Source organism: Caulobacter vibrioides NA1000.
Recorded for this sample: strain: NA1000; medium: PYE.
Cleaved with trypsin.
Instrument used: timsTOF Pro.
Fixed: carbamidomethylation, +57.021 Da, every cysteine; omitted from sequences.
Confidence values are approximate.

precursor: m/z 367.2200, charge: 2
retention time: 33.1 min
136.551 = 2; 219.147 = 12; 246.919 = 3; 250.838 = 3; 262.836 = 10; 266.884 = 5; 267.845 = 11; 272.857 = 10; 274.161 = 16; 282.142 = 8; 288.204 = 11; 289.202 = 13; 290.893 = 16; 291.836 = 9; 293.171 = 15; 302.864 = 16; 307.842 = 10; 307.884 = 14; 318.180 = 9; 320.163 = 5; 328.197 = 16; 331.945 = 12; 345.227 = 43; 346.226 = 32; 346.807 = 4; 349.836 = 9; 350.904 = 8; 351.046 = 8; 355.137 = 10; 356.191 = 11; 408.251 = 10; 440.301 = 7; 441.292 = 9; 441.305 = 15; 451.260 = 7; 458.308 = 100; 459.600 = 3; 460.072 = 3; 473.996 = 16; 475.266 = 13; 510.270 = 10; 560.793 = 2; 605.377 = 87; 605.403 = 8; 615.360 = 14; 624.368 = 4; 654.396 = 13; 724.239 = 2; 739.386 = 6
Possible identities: {"GAFLGLR": "98%"}
Mods: none; Monoisotopic mass: 732.4283 Da; Precursor mass error: -3.8 ppm; Matched intensity: 40%; From protein: Vitamin B12 receptor (CCNA_01826, A0A0H3C7I0); Position in protein: 641-647; Observed mass: 732.425 Da; Stretches of unproven order: G1-A2, L6-R7
Peak labels: 458.31: y4, 605.38: y5, 345.23: y3, 328.20: y3-17, 288.20: y2, 318.18: internal-FLG, 440.30: y4-18